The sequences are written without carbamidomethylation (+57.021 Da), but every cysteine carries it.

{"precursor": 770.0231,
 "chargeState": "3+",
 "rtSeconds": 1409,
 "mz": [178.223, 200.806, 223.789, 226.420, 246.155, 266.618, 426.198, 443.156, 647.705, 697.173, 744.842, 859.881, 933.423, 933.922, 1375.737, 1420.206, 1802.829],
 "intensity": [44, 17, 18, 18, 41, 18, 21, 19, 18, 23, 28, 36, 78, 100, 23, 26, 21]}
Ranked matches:
- SAANVFTEGSYTEPHREADAR, 60%
- none of these, 40%
Matched peaks: 246.155 (y2+), 426.198 (b5-NH3+), 744.842 (y13++), 859.881 (y15++), 933.423 (y16++), 933.922 (y16++ isotope)

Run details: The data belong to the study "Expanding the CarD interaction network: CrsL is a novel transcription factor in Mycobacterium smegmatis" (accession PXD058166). Source organism: Mycolicibacterium smegmatis. The sample: material: cells; genotype: wild type (untagged); time: stationary phase (24 h); medium: Middlebrook 7H9 with 0.2% glycerol and 0.05% Tween 80; extract: anti-FLAG immunoprecipitation eluate. enzyme=trypsin. Precursors were fragmented using HCD; instrument: Orbitrap Fusion Lumos.